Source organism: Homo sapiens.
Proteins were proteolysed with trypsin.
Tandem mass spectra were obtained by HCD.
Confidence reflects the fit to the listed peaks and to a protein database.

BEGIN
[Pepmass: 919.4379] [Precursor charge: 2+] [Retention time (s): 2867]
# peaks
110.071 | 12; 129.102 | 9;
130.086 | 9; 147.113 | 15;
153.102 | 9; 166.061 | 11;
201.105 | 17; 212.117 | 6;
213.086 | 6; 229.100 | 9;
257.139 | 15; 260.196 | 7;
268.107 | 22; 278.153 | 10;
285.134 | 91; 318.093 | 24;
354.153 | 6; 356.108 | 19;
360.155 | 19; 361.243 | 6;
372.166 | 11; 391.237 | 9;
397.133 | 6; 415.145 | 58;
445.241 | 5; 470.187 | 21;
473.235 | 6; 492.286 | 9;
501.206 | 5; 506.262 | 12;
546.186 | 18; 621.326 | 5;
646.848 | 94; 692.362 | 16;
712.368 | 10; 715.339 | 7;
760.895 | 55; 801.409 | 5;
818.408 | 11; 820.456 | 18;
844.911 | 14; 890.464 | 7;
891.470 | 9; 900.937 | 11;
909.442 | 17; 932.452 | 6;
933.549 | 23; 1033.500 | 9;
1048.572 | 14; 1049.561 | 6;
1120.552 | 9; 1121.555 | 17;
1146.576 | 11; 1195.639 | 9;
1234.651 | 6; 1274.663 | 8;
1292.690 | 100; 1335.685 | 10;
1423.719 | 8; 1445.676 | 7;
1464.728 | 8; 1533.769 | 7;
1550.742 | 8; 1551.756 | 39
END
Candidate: SDDPMPFDIKAEMTLK, probability 99%
Calculated mass: 1836.8638 Da | Mass error: -1.4 ppm | From protein: Carbonyl reductase [NADPH] 3 (CBR3, O75828) | Protein's organism: Homo sapiens | Order not fixed by the main ion series: S1-D2
Assignments: y1 147.113, y2 260.196, y3 361.243, y4 492.286, y5 621.326, y6 692.362, y7 820.456, y8 933.549, y9 1048.572, y10 1195.639, y11 1292.690, y11^2 646.848, y12 1423.719, y12^2 712.368, y13^2 760.895, y14^2 818.408, b3 318.093, b4 415.145, b5 546.186, y1-18 129.102, y1-17 130.086, b4-18 397.133, int(PM-28) 201.105, int(DP) 213.086, int(PM) 229.100, int(PFD) 360.155, int(PFDI) 473.235
Probably mixed in: FHSETLTEGDLVDLMK/2 at m/z 917.95, with y2 278.153, b2 285.134, b3 372.166, y3 391.237, b4 501.206, y4 506.262, b6 715.339, y8 890.464, y10 1120.552